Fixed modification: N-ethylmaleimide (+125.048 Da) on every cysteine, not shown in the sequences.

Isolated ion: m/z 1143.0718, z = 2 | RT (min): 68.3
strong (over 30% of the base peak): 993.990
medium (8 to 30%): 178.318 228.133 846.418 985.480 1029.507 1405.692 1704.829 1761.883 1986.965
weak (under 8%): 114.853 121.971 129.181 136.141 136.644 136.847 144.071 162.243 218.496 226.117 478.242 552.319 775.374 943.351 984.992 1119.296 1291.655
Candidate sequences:
1. GAVAPQGPTTNGGFLAAGAWGTGAR: 90%
Chemical formula: C100H153N31O31 | Error: -2.6 ppm | Matched intensity: 69% | Stretches of unproven order: G1-V3, P5-G7, P8-T10, G12-A16, G18-R25
Peak assignments: {"y21++": 993.990, "y22++": 1029.507, "y15": 1405.692, "y18": 1704.829, "b3": 228.133, "y9": 846.418, "y21-NH3++": 985.480, "y21": 1986.965, "y21-H2O++": 984.992, "y14": 1291.655, "y8": 775.374, "internal-PQ": 226.117}

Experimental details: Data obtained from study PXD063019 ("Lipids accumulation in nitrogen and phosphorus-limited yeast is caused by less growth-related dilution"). Organisms in this study: Yarrowia lipolytica and Rhodotorula toruloides. The sample: strain: IFO0880; material: cells; method: label-free data-dependent acquisition, Orbitrap Fusion Lumos. Enzyme used for proteolysis: trypsin. MS2 fragmentation method: HCD.